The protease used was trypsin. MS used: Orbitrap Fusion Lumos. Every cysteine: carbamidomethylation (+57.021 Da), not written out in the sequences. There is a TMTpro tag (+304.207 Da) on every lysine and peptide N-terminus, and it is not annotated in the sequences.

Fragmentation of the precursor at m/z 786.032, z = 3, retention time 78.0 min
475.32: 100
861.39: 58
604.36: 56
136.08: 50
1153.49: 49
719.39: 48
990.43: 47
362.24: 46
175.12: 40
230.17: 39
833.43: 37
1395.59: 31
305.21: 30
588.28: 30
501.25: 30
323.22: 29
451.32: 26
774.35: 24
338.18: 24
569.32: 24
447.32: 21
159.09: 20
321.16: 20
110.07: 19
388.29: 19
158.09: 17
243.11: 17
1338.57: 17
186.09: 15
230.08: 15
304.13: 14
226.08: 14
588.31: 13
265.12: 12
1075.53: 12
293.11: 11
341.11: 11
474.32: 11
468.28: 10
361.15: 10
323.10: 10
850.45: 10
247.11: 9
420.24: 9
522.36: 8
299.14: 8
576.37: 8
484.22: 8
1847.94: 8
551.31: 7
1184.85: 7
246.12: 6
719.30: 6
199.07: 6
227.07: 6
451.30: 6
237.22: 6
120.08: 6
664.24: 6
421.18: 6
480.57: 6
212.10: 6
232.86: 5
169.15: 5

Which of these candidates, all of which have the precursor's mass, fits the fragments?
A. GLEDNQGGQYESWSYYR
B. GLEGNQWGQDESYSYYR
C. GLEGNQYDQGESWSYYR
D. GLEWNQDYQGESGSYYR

A

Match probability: 99%
Peak labels: b2 475.32; y6 861.39; b3 604.36; imm(Y) 136.08; y8 1153.49; b4 719.39; y7 990.43; b1 362.24; y1 175.12; b5 833.43; y11 1395.59; whole tag 305.21; y4 588.28; y3 501.25; y5 774.35; y2 338.18; a2 447.32; imm(W) 159.09; y2-NH3 321.16; y1-NH3 158.09; internal NQ 243.11; y10 1338.57; internal QG 186.09; internal DN 230.08; internal YE-CO 265.12; b8 1075.53; internal YE 293.11; internal SWS 361.15; a3 576.37; y3-NH3 484.22